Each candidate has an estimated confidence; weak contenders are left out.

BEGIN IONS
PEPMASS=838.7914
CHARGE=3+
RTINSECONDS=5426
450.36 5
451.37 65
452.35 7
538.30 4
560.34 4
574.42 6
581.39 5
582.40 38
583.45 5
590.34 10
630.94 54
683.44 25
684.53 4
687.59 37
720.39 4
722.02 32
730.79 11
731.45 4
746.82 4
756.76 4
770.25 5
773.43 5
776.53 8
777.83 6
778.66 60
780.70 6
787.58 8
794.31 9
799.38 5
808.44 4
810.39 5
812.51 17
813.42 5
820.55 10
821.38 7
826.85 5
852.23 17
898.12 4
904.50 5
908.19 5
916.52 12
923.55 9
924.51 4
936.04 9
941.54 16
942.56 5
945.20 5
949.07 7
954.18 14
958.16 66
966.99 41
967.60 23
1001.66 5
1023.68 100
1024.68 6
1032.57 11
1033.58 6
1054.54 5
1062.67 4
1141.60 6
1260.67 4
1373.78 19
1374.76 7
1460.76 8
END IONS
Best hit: [+304.2071]-TQEIQENLLSLEETMK[+304.2071]
Chance of being right: 99%
PTMs: a TMTpro tag on the N-terminus and a TMTpro tag on K16; Source protein: Rho guanine nucleotide exchange factor 1 (ARHGEF1, Q92888); Residues: 867-882; Taxon: Homo sapiens
Fragment annotation: 451.37 [y1]; 452.35 [y1 M+1]; 582.40 [y2]; 583.45 [y2 M+1]; 630.94 [b8^2]; 683.44 [y3]; 687.59 [b9^2]; 722.02 [b10-H2O^2]; 730.79 [b10^2]; 776.53 [b4]; 778.66 [b11-H2O^2]; 787.58 [b11^2]; 812.51 [y4]; 813.42 [y4 M+1]; 852.23 [b12^2]; 904.50 [b5]; 916.52 [b13^2]; 923.55 [y5-H2O]; 941.54 [y5]; 942.56 [y5 M+1]; 958.16 [b14-H2O^2]; 966.99 [b14^2]; 1023.68 [b15-H2O^2]; 1032.57 [b15^2]; 1054.54 [y6]; 1141.60 [y7]; 1260.67 [b8]; 1373.78 [b9]; 1374.76 [b9 M+1]; 1460.76 [b10]

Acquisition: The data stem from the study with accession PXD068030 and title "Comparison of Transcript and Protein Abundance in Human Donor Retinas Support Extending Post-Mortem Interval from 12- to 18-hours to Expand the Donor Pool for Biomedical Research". Origin (species): Homo sapiens. Recorded for this sample: material: retina (macular punch inferior to fovea); mixed in multiplex: post-mortem interval 12 h and 18 h, 7 donors; fraction: high pH fraction 24% acetonitrile. Proteolytic enzyme: trypsin. Spectra from Orbitrap Eclipse, fragmentation method CID. MS2 resolution: low (0.5 m/z tolerance).